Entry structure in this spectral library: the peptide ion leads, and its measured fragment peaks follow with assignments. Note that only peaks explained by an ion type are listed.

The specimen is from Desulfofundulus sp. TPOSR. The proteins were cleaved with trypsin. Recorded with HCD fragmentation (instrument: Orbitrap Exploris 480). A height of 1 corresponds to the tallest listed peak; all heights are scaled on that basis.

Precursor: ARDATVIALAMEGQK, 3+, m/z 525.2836
101.071: 0.11 [imm(Q)]
102.055: 0.16 [imm(E)]
129.103: 0.47 [y1-H2O+]
147.113: 0.22 [y1+]
332.196: 0.20 [y3+]
364.210: 0.11 [b7++]
461.238: 0.16 [y4+]
515.261: 0.23 [b5+]
586.330: 0.23 [a6+]
592.276: 0.41 [y5+]
614.328: 1.00 [b6+]
663.315: 0.65 [y6+]
727.413: 0.43 [b7+]
770.457: 0.10 [a8+]
776.400: 0.35 [y7+]
798.448: 0.57 [b8+]
847.438: 0.41 [y8+]
ID confidence: near certain, 99%